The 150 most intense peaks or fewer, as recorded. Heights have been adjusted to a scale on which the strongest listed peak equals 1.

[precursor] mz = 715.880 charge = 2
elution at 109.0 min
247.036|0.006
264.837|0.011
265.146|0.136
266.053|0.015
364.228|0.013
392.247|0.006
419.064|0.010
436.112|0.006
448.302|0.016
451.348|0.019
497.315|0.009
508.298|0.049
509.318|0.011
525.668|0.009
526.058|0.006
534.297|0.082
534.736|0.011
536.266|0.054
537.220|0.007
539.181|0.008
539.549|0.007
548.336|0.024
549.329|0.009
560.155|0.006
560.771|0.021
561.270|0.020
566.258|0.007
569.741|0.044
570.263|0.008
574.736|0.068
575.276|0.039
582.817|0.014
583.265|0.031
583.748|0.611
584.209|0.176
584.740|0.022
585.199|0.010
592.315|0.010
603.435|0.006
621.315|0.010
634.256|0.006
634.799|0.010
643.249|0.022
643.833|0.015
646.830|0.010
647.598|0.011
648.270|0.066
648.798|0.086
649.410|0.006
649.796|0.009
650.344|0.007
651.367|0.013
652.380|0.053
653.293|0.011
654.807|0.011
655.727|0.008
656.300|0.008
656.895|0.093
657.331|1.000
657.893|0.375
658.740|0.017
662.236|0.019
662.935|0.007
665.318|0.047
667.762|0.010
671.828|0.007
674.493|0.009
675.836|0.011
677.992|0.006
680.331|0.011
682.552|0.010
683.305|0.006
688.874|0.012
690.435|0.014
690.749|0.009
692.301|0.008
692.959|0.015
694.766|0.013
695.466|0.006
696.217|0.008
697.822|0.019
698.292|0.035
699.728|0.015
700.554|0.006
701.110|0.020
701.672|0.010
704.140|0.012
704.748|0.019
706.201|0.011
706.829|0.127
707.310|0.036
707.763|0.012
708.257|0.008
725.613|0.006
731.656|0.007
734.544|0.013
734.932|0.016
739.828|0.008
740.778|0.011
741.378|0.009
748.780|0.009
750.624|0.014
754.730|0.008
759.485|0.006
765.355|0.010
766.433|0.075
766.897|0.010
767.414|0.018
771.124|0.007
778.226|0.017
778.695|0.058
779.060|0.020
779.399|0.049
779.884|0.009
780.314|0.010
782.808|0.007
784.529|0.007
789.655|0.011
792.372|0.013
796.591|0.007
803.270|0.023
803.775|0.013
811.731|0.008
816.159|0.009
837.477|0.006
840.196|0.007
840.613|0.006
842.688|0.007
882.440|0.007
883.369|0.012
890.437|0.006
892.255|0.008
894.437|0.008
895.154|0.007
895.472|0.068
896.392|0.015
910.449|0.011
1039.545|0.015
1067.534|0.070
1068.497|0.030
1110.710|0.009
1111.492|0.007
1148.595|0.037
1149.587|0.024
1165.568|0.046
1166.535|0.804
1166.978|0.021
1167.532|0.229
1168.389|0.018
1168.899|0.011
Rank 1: (tmtpro)-SFLNEDGVFV
Chance of being right: 85%
Molecular formula: C60[13C]7H100N12[15N]2O20
Termini: one end was not made by the enzyme
Matched peaks:
265.146	y2
364.228	y3
536.266	y5
665.318	y6
1039.545	y9
392.247	b1
652.380	b3
766.433	b4
895.472	b5
1067.534	b7
1148.595	b8-H2O
1149.587	b8-H2O M+1

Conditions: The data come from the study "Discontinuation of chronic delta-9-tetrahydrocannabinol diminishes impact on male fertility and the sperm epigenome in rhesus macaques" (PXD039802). This sample is of Macaca mulatta origin. Recorded for this sample: run type: fraction series; material: seminal fluid; mixed conditions: pre-THC, moderate THC, heavy THC and post-discontinuation samples plus pooled reference. The protease here was trypsin. MS instrument: Orbitrap Fusion.